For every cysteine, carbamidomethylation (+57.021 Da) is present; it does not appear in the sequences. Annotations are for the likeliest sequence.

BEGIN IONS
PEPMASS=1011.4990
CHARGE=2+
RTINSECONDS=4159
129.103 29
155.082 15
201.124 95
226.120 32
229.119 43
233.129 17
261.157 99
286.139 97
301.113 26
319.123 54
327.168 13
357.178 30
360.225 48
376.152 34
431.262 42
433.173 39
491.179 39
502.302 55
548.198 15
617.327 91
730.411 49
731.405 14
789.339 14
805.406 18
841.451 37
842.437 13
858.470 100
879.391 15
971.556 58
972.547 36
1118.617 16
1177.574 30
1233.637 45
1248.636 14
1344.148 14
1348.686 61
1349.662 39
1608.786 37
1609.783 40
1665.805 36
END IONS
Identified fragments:
  261.157 y2+ +NK
  360.225 y3+ +V
  431.262 y4+ +A
  502.302 y5+ +A
  617.327 y6+ +D
  730.411 y7+ +I
  858.470 y8+ +Q
  971.556 y9+ +I
  1118.617 y10+ +F
  1348.686 y12+ +DD
  1608.786 y14+ +PY
  1665.805 y15+ +G
  229.119 b2+ +DI
  286.139 b3+ +G
  357.178 b4+ +A
  789.339 b8+
  129.103 y1-H2O+
  841.451 y8-NH3+
  201.124 a2+
  155.082 int. GP
  226.120 int. AGP
  376.152 int. PYD
  433.173 int. GPYD
  491.179 int. PYDD
  1609.783 y14+ iso1
Hits:
  DIGAGPYDDFIQIDAAVNK [99%]
Molecular formula: C90H136N22O31 | Theoretical neutral mass: 2020.9742 Da | Intensity explained: 77% | Cleavages seen: 15 of 18 | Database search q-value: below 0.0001 | Protein match: Probable periplasmic serine endoprotease DegP-like (htrA, P0C114) | Residues: 236-254 | Species: Brucella abortus | Precursor neutral mass: 2020.983 Da | Order not fixed by the main ion series: D1-I2, P6-Y7, N18-K19

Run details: The sample was prepared from Brucella abortus. Brucella abortus was exposed for 3 h to seven single stresses (serum, nutrient starvation, acid/heat/salt/osmotic, peroxide/nitric oxide, oxygen deficiency, iron limitation, polymyxin B) and a combined multi-stress, then compared with a control grown in tryptic soy broth. Label-free proteomics quantified the proteome changes, with two biological and two technical replicates per condition. Recorded for this sample: strain: 104-M; material: cells. Protein digestion was performed with trypsin. Data were collected on Q Exactive.